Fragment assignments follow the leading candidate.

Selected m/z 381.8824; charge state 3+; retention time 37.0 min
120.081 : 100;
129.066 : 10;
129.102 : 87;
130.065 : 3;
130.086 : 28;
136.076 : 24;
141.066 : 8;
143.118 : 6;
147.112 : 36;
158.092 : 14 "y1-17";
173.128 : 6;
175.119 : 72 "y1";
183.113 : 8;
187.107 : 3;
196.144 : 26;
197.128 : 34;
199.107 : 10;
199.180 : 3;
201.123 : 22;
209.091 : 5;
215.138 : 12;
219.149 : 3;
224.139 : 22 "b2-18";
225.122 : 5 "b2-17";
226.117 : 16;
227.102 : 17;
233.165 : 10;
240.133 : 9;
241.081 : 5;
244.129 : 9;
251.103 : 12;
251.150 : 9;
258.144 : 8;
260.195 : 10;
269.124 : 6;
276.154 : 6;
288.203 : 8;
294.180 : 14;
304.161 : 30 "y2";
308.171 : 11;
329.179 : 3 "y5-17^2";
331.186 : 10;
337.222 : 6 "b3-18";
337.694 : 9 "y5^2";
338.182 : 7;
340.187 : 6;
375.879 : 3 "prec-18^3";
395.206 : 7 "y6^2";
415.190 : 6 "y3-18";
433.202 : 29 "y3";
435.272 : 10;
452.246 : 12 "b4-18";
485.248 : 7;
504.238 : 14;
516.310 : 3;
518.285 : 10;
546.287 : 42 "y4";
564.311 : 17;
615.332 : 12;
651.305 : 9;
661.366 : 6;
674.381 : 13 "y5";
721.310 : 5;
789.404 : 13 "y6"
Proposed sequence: QLIDKLEER
Confidence: confident, 99%
Modifications: none
Monoisotopic mass: 1142.6295 Da
Mass error: -3.6 ppm
Bonds covered: 6 of 8
Source protein: CDK5 and ABL1 enzyme substrate 2 (Cables2, Q8K3M5)
Observed mass: 1142.625 Da
Order taken from the database: Q1-I3

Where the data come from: The sample was sourced from Mus musculus. Conditions of this sample: material: male germ cells; fraction: fraction 1. Digestion protease: trypsin. Recorded with HCD fragmentation (instrument: Q Exactive HF).